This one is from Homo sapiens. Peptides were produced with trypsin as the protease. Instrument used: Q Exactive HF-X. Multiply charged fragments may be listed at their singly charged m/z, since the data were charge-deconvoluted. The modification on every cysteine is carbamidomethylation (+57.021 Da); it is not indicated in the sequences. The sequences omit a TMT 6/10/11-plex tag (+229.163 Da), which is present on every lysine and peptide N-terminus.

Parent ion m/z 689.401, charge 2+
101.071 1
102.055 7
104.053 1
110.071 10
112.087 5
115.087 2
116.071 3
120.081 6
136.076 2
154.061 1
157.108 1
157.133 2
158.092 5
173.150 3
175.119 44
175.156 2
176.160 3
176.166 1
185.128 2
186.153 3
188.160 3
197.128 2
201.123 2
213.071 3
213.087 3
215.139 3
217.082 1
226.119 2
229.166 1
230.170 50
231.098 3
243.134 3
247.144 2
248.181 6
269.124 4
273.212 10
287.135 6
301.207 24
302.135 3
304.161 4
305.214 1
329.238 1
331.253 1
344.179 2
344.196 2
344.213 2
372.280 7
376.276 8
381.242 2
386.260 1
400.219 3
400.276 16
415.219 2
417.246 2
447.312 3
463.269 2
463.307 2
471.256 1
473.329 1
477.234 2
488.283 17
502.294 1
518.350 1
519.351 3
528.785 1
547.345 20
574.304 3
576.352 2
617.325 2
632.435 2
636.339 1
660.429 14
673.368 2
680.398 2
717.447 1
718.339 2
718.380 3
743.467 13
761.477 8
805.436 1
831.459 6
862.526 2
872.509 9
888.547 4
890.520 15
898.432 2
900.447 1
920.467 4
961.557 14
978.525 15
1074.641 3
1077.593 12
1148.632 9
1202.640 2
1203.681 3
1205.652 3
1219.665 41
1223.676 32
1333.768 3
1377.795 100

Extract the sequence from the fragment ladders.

The precursor m/z of 689.401 at charge 2+ translates to a neutral mass of 1376.787 Da.

Reading the y ions from the C-terminus, with water plus a proton (19.018) as the start:
y1 175.119: +156.101 = R
y2 304.161: +129.042 = E
y3 417.246: +113.085 = L/I
y4 488.283: +71.037 = A
y5 617.325: +129.042 = E
y7 831.459: +214.134 = tentatively L/I + T, order unknown
y8 978.525: +147.066 = F
y9 1077.593: +99.068 = V
Remainder from the last y ion to MH+: 300.20 = A with the terminal +229.16

Start at 1.007 (a proton) and follow the b series from the N-terminus:
b1 301.207: +300.200 = A with the terminal +229.16
b2 400.276: +99.069 = V
b3 547.345: +147.069 = F
b4 660.429: +113.084 = L/I
b5 761.477: +101.048 = T
b6 890.520: +129.043 = E
b7 961.557: +71.037 = A
b8 1074.641: +113.084 = L/I
b9 1203.681: +129.040 = E
Mass difference, last b ion to MH+ minus H2O: 156.10 = R

Record: peptide AVFLTEALER, matched; mass 1376.787 Da, calculated. These steps cannot tell L from I.

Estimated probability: 99%
What each peak is:
imm E	102.055
imm R-NH3	112.087
imm F	120.081
y1-H2O	157.108
int. AL-CO	157.133
y1-NH3	158.092
y1	175.119
int. AL	185.128
int. LT-H2O	197.128
int. TE-H2O	213.087
int. LT	215.139
intact tag	230.170
int. TE	231.098
int. LE	243.134
int. VF	247.144
a1	273.212
y2-NH3	287.135
b1	301.207
int. TEA	302.135
y2	304.161
a2	372.280
y3-NH3	400.219
b2	400.276
int. LTEA	415.219
y3	417.246
y4-NH3	471.256
y4	488.283
a3	519.351
b3	547.345
y5	617.325
a4	632.435
b4	660.429
p-H2O++	680.398
b5-H2O	743.467
b5	761.477
y7	831.459
a6	862.526
b6-H2O	872.509
b6	890.520
b7	961.557
y8	978.525
b8	1074.641
y9	1077.593
b9	1203.681
p	1377.795